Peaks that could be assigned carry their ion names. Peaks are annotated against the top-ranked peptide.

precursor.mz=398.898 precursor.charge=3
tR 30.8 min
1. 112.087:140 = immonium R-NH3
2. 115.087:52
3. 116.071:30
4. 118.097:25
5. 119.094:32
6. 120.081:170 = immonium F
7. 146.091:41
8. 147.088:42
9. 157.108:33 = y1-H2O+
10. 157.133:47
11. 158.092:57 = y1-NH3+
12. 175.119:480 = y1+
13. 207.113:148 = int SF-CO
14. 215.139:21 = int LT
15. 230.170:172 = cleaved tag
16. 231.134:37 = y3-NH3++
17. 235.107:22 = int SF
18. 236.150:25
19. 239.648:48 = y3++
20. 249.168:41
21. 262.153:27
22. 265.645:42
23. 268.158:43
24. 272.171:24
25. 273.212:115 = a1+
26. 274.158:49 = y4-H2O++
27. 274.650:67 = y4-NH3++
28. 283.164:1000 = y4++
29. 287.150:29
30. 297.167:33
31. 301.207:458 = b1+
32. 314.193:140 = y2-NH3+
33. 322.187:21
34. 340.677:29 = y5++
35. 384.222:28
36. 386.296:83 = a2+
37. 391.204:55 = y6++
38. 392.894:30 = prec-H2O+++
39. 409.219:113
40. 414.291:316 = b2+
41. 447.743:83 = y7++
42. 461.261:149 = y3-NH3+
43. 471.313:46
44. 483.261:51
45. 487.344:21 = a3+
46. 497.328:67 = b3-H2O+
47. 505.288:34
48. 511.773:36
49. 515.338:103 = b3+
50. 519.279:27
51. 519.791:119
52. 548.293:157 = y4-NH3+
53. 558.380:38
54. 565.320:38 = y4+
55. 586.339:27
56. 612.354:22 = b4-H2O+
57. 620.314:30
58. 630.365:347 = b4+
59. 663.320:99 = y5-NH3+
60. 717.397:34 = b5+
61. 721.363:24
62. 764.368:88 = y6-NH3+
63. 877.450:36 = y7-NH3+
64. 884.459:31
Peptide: [+229.1629]-ALTDSFRR
Estimated confidence: 0.99
Modified residues: a TMT 6/10/11-plex tag on the N-terminus | Elemental formula: C49[13C]4H88N15[15N]O15 | Calculated monoisotopic mass: 1193.6720 Da | Matched intensity: 81% | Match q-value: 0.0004 | Source protein: Sorcin (Sri, A0ABK0LNI2) | Protein positions: 208-215 | Observed mass: 1193.672 Da

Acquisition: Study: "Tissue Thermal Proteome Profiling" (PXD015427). The sample under study is from Rattus norvegicus. Heated tissue or blood lysates processed with modified SP3, trypsin digestion, TMT10 labelling; shotgun LC-MS/MS on Q Exactive and Orbitrap Fusion Lumos. The enzyme used for digestion was trypsin. MS/MS fragmentation: HCD.